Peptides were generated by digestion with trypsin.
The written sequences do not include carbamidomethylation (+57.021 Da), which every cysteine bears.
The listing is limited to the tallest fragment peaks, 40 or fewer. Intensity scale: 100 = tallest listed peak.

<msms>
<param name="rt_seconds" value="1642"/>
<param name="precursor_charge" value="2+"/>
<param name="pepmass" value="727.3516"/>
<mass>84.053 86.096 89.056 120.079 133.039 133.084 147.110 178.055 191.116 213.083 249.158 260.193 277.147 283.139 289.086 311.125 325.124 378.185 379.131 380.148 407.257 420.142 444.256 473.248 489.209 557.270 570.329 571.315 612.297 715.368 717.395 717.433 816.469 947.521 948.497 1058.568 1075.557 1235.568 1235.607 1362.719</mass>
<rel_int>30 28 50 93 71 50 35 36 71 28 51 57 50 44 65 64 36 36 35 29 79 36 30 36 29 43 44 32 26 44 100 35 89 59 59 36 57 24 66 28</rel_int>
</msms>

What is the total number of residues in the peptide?
The peptide is 11 residues long.

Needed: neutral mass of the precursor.
It comes to 1452.689 Da, via (m/z − 1.00728) × 2.

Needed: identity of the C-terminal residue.
K, that is, lysine.

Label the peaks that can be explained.
y1+	147.110
y2+	260.193
y4+	570.329
y5+	717.395
y6+	816.469
y7+	947.521
y8+	1075.557
y9+	1235.607
a2+	191.116
MVF internal	378.185
imm(L/I)	86.096
imm(F)	120.079

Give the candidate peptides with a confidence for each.
1. AFCQMVFYFLK - 0.99

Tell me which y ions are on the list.
y1, y2, y4, y5, y6, y7, y8 and y9.

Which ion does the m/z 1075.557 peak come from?
m/z 1075.557 is identified as y8+, representing the last 8 residues (QMVFYFLK), charge 1+.

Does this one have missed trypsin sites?
Zero.